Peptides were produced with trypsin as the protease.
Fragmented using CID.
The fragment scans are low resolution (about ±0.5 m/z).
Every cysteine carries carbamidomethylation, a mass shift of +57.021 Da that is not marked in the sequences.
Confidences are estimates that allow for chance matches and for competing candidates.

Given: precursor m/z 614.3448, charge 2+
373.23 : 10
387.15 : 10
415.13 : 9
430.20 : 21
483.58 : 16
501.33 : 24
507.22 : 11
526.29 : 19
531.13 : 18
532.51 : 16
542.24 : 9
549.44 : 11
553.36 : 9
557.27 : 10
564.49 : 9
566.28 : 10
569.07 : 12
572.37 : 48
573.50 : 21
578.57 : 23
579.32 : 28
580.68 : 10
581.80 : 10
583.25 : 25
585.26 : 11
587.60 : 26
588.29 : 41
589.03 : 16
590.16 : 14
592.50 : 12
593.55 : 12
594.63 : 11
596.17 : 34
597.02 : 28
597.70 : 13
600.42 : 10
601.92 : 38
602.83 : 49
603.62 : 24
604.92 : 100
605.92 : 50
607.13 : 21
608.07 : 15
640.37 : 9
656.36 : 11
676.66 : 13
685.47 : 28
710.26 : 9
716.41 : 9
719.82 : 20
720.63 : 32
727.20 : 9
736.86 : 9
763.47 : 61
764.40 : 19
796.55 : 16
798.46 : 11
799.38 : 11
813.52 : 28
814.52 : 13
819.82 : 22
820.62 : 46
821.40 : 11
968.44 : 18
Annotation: 373.23 [y3 +LLK], 430.20 [y4 +G], 501.33 [y5 +A], 572.37 [y6 +A], 685.47 [y7 +L], 813.52 [y8 +Q], 415.13 [b4], 656.36 [b6 +QL], 798.46 [b8 +AA], 968.44 [b10 +GL], 526.29 [b5-NH3], 387.15 [a4], 573.50 [y6 M+1], 814.52 [y8 M+1]
Possible identities: {"GGNWQLAAGLLK": "99%"}
PTMs: none; Elemental formula: C56H90N16O15; Share of listed intensity explained: 20%; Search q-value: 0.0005; Neutral mass: 1226.675 Da; Order taken from the database: G1-W4, L11-K12